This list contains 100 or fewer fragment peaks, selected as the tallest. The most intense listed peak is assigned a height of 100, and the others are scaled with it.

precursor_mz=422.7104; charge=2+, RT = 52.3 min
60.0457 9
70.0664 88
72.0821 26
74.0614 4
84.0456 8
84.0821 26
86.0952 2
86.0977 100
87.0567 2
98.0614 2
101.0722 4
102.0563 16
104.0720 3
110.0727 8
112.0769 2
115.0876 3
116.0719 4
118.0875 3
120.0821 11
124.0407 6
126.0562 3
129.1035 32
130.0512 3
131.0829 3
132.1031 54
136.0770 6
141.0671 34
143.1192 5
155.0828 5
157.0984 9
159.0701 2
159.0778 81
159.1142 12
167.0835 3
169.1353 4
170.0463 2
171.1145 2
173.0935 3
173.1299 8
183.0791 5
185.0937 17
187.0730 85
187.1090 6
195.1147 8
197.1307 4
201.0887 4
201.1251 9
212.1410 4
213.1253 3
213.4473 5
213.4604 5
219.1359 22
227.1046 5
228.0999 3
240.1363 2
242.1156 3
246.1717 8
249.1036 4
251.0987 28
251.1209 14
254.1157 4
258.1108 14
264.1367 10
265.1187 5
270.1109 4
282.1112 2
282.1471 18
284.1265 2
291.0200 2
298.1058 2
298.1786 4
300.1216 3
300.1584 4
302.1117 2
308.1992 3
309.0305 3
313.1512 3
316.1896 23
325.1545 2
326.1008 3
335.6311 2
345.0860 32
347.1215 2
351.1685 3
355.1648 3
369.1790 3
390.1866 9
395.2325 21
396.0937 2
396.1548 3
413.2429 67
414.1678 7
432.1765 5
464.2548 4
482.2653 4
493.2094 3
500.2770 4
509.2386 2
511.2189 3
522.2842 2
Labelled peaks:
132.10  y1
219.14  y2
316.19  y3
413.24  y4
500.28  y5
187.07  b2
258.11  b3
432.18  b5
201.13  y2-18
298.18  y3-18
395.23  y4-18
482.27  y5-18
414.17  b5-18
511.22  b6-18
159.08  a2
157.10  internal-SP-28
167.08  internal-SP-18
173.09  internal-EA-28
183.08  internal-EA-18
185.09  internal-SP
195.11  internal-PP
201.09  internal-EA
264.14  internal-SPP-18
282.15  internal-SPP
369.18  internal-SSPP
60.05  immonium S
70.07  immonium P
84.05  immonium E-18
86.10  immonium L/I
102.06  immonium E
Peptide call: GEASSPPSL
Posterior probability: 99%
PTMs: none
Error: +10.5 ppm
Intensity explained: 53%
Backbone bonds with an ion: 7 of 8
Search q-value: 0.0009
Protein match: Mitogen-activated protein kinase kinase kinase 21 (MAP3K21, Q5TCX8)
Protein positions: 785-793
Species: Homo sapiens
Observed mass: 843.406 Da
Order taken from the database: G1-E2

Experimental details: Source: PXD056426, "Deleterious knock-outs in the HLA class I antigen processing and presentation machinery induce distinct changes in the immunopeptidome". Sample species: Homo sapiens. The experiment did not involve protease digestion of the sample. Measured on Q Exactive HF (HCD).